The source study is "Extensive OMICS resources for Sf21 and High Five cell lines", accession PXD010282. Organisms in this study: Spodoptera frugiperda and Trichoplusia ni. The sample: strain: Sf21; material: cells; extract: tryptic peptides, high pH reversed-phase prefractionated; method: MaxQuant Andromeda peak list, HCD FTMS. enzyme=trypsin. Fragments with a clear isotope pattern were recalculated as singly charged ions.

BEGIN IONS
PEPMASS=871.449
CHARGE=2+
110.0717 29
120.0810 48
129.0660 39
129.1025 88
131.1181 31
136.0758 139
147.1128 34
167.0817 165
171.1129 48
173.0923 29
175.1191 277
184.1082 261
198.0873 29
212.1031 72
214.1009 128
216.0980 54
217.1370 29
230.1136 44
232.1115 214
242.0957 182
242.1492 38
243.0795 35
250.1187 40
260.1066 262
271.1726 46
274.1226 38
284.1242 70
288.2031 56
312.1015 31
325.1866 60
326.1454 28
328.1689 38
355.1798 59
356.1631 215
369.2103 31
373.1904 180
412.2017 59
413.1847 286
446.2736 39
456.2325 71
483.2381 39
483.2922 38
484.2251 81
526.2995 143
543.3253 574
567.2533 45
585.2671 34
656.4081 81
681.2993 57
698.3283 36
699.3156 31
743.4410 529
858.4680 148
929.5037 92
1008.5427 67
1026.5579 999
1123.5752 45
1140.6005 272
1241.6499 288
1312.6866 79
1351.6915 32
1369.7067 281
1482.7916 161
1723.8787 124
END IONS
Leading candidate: QMLGATNPADSLPGTIR, 0.99
Molecular formula: C73H124N22O25S
Calculated mass: 1740.8829 Da
Explained intensity: 83%
Bonds covered: 14 of 16
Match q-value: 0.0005
Order taken from the database: Q1-M2, G14-T15
Peak labels: y1 = 175.1191, y2 = 288.2031, y4 = 446.2736, y5 = 543.3253, y6 = 656.4081, y7 = 743.4410, y8 = 858.4680, y9 = 929.5037, y10 = 1026.5579, y11 = 1140.6005, y12 = 1241.6499, y13 = 1312.6866, y14 = 1369.7067, y15 = 1482.7916, b2 = 260.1066, b3 = 373.1904, y5-NH3 = 526.2995, y10-H2O = 1008.5427, y11-NH3 = 1123.5752, y14-H2O = 1351.6915, b2-H2O = 242.0957, b2-NH3 = 243.0795, b3-H2O = 355.1798, b3-NH3 = 356.1631, b4-H2O = 412.2017, b4-NH3 = 413.1847, b5-H2O = 483.2381, b5-NH3 = 484.2251, b6-NH3 = 585.2671, b7-H2O = 698.3283, b7-NH3 = 699.3156, a2 = 232.1115, int. GA = 129.0660, int. LG = 171.1129, int. AT = 173.0923, int. NP-CO = 184.1082, int. TN-H2O = 198.0873, int. NP = 212.1031, int. TN = 216.0980, int. GAT = 230.1136, int. LGA = 242.1492, int. PAD = 284.1242, int. LPGT = 369.2103